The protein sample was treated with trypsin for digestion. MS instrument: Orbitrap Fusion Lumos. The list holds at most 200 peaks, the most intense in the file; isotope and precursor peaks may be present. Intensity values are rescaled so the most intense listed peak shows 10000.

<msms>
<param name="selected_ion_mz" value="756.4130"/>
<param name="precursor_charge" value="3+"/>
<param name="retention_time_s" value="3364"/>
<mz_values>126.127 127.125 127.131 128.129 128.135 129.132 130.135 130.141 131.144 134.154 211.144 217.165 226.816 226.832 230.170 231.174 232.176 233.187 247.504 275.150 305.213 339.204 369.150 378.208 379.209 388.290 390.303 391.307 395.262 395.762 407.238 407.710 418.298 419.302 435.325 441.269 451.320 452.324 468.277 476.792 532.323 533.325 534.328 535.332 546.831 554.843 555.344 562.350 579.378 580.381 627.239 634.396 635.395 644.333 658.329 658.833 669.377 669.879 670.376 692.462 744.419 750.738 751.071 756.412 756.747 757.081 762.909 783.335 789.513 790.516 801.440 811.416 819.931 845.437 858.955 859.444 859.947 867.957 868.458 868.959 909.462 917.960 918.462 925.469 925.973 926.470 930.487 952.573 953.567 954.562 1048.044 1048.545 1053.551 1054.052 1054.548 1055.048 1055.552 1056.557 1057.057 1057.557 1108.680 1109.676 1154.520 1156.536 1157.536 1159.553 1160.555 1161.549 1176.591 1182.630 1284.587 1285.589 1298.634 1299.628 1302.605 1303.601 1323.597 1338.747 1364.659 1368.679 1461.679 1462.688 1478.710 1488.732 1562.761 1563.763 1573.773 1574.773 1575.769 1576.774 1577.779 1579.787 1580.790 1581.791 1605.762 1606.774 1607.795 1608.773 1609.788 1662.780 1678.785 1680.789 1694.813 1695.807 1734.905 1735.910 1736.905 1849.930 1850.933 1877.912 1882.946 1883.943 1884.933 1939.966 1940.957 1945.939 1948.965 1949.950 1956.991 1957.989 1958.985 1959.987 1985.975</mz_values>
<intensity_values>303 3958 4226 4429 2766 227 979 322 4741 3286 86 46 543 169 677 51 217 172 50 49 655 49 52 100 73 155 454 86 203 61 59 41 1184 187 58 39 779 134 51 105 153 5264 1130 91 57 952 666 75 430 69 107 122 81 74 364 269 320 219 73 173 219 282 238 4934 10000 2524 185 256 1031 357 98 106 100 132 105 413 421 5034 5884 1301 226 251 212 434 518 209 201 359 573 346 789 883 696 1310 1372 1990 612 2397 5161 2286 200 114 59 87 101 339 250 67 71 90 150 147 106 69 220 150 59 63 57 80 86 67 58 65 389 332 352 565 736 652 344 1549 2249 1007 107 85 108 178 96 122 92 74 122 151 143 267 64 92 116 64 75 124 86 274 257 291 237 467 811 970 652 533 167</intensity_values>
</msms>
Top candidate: [+304.2071]-IDPNGENDRYPLQK[+304.2071]
Conf.: secure
Runners-up: none
Mods: a TMTpro tag on the N-terminus and a TMTpro tag on K14; Calculated mass: 2266.2203 Da; Backbone bonds with an ion: 11 of 13; Measured neutral mass: 2266.217 Da; Order not shown by the fragments: P3-N4, N7-D8
Matched peaks:
reporter	126.127
reporter	127.125
reporter	127.131
reporter	128.129
reporter	128.135
reporter	129.132
reporter	130.135
reporter	130.141
reporter	131.144
reporter	134.154
tag ion	305.213
int. PLQ	339.204
a1	390.303
a1 iso1	391.307
y4^2	395.262
y4^2 iso1	395.762
b1	418.298
b1 iso1	419.302
y1	451.320
y1 iso1	452.324
y5-NH3^2	468.277
y5^2	476.792
b2	533.325
b2 iso1	534.328
b2 iso2	535.332
y6^2	554.843
y6^2 iso1	555.344
y2-NH3	562.350
y2	579.378
y2 iso1	580.381
int. PNGEND	627.239
b9^2	658.329
b9^2 iso1	658.833
y8^2	669.377
y8^2 iso1	669.879
y8^2 iso2	670.376
y3	692.462
b4	744.419
prec-NH3^3	750.738
prec-NH3^3 iso1	751.071
prec^3	756.412
prec^3 iso1	756.747
prec^3 iso2	757.081
y4	789.513
y4 iso1	790.516
b5	801.440
y12-H2O^2	858.955
y12-NH3^2	859.444
y12-NH3^2 iso1	859.947
y12^2	867.957
y12^2 iso1	868.458
y12^2 iso2	868.959
y13^2	925.469
y13^2 iso1	925.973
y13^2 iso2	926.470
b6	930.487
y5	952.573
y6	1108.680
y6 iso1	1109.676
b8	1159.553
b8 iso1	1160.555
b8 iso2	1161.549
b9-NH3	1298.634
b9-NH3 iso1	1299.628
b10-NH3	1461.679
b10-NH3 iso1	1462.688
b10	1478.710
b11	1575.769
b11 iso1	1576.774
b11 iso2	1577.779
y12	1734.905
y12 iso1	1735.910
y12 iso2	1736.905
y13	1849.930
y13 iso1	1850.933